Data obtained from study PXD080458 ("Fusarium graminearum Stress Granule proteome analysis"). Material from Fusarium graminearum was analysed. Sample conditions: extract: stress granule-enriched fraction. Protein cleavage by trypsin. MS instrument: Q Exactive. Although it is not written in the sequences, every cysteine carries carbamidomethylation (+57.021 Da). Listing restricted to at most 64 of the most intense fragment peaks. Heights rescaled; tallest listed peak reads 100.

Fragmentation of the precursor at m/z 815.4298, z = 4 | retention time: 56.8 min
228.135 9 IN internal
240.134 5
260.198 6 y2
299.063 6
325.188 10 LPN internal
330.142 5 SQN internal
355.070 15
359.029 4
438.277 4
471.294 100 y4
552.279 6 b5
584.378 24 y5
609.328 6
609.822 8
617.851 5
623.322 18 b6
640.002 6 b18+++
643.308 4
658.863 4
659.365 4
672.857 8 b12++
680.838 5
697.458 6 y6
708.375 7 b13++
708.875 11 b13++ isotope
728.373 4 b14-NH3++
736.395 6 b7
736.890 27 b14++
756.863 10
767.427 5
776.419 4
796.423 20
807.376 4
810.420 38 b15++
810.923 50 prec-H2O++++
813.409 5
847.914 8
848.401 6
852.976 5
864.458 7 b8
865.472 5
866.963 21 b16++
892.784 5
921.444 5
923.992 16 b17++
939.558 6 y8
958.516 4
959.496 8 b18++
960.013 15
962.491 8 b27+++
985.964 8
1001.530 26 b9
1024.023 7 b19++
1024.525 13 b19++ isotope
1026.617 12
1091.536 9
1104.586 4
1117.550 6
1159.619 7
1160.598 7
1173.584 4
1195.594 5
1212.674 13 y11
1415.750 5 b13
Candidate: ITAHEALQHPFVAGFINAEGESQNLLPNIK (prob. 0.99)
Elemental formula: C147H228N40O44; Calculated monoisotopic mass: 3257.6833 Da; Mass error: +2.1 ppm; Bond coverage: 19 of 29; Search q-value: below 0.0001; Species: Gibberella zeae; Measured neutral mass: 3257.690 Da; Stretches of unproven order: I1-E5, P10-V12, G20-S22, Q23-N24, I29-K30